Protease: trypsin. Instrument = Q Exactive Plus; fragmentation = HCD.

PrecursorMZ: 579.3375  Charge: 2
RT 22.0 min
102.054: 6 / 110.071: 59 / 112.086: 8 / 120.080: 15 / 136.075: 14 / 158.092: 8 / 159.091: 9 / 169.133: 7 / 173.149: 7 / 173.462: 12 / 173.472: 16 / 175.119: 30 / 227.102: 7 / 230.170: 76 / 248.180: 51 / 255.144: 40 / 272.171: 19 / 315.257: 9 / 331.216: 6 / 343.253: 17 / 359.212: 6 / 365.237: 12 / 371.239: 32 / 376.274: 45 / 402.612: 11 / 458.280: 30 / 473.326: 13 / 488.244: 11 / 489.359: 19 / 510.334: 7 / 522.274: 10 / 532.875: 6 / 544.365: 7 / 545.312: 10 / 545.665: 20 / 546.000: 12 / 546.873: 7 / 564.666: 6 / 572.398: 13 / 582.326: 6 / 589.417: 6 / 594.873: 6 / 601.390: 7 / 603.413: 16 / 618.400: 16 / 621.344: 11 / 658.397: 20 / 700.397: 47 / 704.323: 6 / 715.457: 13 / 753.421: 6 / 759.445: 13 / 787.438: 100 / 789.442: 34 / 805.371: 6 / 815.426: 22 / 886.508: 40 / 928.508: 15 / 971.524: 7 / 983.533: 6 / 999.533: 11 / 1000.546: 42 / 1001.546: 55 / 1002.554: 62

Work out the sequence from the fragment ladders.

The precursor at m/z 579.3375 with charge 2+ has a neutral mass of 1156.660 Da.

y ions in order from the C-terminus, measured from water plus a proton (19.018):
y1 175.119: +156.101 = R
y2 272.171: +97.052 = P
y3 371.239: +99.068 = V
y? 700.397: +329.158 = an unassigned stretch
y? 815.426: +115.029 = D
Step from the last y ion to MH+: 342.24 = L/I with the terminal +229.16

b series, N-terminal residue first, counted from a proton (1.007):
b1 343.253: +342.246 = L/I with the terminal +229.16
b2 458.280: +115.027 = D
b3 545.312: +87.032 = S
b4 658.397: +113.085 = L/I
b5 787.438: +129.041 = E
b6 886.508: +99.070 = V
Delta (MH+ - H2O - last b): 253.15 = a gap that may be P + R (this step gives no order)

[+229.1629]-LDSLEVPR, calculated mass 1156.665 Da, is the peptide that was matched. Note that the steps do not separate L from I.

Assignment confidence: 99%
Fragment ions: b5 (787.438), whole tag (230.170), y6 (700.397), b6 (886.508), y2-NH3 (255.144), y3 (371.239), b2 (458.280), y1 (175.119), y7 (815.426), b4 (658.397), y2 (272.171), b1 (343.253), a5 (759.445), b3 (545.312), a1 (315.257), y1-NH3 (158.092), immonium R-NH3 (112.086), immonium E (102.054)